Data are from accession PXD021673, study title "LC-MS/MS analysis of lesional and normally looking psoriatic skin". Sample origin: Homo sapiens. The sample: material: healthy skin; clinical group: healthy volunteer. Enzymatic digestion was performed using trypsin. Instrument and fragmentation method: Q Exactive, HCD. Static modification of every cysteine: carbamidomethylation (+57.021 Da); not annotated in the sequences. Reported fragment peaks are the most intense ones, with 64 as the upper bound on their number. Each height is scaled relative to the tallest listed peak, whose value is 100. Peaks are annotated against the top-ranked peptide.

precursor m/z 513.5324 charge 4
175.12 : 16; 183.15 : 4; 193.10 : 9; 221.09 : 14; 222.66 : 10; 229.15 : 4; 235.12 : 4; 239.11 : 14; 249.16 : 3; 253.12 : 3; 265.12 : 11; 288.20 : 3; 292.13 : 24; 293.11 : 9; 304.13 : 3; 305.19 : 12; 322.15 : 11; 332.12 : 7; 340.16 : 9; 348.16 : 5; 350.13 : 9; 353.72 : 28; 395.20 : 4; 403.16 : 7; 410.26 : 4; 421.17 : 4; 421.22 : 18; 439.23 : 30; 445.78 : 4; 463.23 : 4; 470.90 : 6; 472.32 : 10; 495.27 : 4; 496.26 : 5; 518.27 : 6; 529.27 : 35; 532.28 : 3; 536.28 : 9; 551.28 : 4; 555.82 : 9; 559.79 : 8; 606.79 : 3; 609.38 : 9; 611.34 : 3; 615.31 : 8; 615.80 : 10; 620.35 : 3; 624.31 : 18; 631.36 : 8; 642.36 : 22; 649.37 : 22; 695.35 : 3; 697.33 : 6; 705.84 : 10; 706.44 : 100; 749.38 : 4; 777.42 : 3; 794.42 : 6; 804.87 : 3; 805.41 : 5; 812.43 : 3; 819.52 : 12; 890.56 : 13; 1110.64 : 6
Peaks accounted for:
175.12,y(1)
193.10,GY-CO internal
221.09,GY internal
235.12,PH internal
239.11,b(2)
288.20,y(2)
292.13,GYA internal
305.19,y(5) 2+
322.15,b(3)-H2O
332.12,YEG-H2O internal
340.16,b(3)
350.13,YEG internal
353.72,y(6) 2+
410.26,y(7) 2+
421.17,EGYA internal
421.22,b(4)-H2O
439.23,b(4)
445.78,y(8) 2+
472.32,y(4)
518.27,b(5)-H2O
536.28,b(5)
555.82,y(10) 2+
609.38,y(5)
611.34,y(11)-H2O 2+
620.35,y(11) 2+
631.36,b(6)-H2O
649.37,b(6)
706.44,y(6)
794.42,b(7)-H2O
812.43,b(7)
819.52,y(7)
890.56,y(8)
1110.64,y(10)
Peptide call: THTVPIYEGYALPHAILR
ID confidence: 99%
PTMs: none
Molecular formula: C96H147N25O25
Theoretical neutral mass: 2050.1000 Da
Mass error: +0.2 ppm
Matched intensity: 66%
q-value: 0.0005
Measured neutral mass: 2050.100 Da
Termini: one end was not made by the enzyme
Residues whose order the peaks leave open: T1-H2, G9-Y10, A15-I16